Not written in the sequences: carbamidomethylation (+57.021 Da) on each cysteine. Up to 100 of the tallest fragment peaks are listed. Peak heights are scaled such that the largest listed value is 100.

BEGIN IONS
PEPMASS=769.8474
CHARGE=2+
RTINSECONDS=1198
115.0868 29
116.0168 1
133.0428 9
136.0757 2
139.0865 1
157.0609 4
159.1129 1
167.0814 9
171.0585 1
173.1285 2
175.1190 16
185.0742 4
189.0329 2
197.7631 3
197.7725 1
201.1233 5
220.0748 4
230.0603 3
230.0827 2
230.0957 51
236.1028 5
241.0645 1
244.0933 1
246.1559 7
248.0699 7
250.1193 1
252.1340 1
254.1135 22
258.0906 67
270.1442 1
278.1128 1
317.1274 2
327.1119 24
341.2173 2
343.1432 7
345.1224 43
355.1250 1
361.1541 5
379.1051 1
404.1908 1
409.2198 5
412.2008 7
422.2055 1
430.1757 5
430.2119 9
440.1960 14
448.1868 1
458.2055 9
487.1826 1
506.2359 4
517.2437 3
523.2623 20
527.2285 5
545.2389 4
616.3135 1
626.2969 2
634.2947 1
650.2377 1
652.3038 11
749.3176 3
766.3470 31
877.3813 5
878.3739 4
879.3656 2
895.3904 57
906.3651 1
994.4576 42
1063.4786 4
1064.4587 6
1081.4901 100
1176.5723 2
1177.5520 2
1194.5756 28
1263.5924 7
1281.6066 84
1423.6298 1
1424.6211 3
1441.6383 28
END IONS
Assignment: PCSLSVENENYAR (confident, 99%)
Mods: only the fixed ones | Calculated mass: 1537.6831 Da | Precursor mass error: -1.9 ppm | Explained intensity: 86% | Bonds covered: 12 of 12 | Source protein: Mucin-5B (MUC5B, Q9HC84) | Observed mass: 1537.680 Da | Residues whose order the peaks leave open: none
Ions assigned: imm. C(cam) 133.0428 | imm. Y 136.0757 | internal SL-CO 173.1285 | y1 175.1190 | internal SL 201.1233 | internal CS-CO 220.0748 | internal CS-H2O 230.0603 | a2 230.0957 | internal EN 244.0933 | y2 246.1559 | internal CS 248.0699 | internal NY-CO 250.1193 | b2 258.0906 | internal NY 278.1128 | a3 317.1274 | b3-H2O 327.1119 | internal CSL-H2O 343.1432 | b3 345.1224 | internal CSL 361.1541 | y3 409.2198 | a4 430.2119 | b4-H2O 440.1960 | internal CSLS 448.1868 | b4 458.2055 | y4-NH3 506.2359 | a5 517.2437 | y4 523.2623 | b5-H2O 527.2285 | b5 545.2389 | b6-H2O 626.2969 | y5-H2O 634.2947 | y5 652.3038 | y6-NH3 749.3176 | y6 766.3470 | y7-H2O 877.3813 | y7 895.3904 | y8 994.4576 | y9-H2O 1063.4786 | y9-NH3 1064.4587 | y9 1081.4901 | y10-H2O 1176.5723 | y10-NH3 1177.5520 | y10 1194.5756 | y11-H2O 1263.5924 | y11 1281.6066 | y12-H2O 1423.6298 | y12-NH3 1424.6211 | y12 1441.6383

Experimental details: The sample under study is from Homo sapiens. The study asks whether elexacaftor/tezacaftor/ivacaftor (ETI) modulator therapy shifts the cystic fibrosis sputum proteome toward health. Sputum from people with cystic fibrosis was sampled before and after starting ETI and compared with sputum from healthy volunteers and with repeat samples from patients not eligible for ETI, using label-free proteomics. The proteins had been digested by trypsin. Instrument: Q Exactive HF.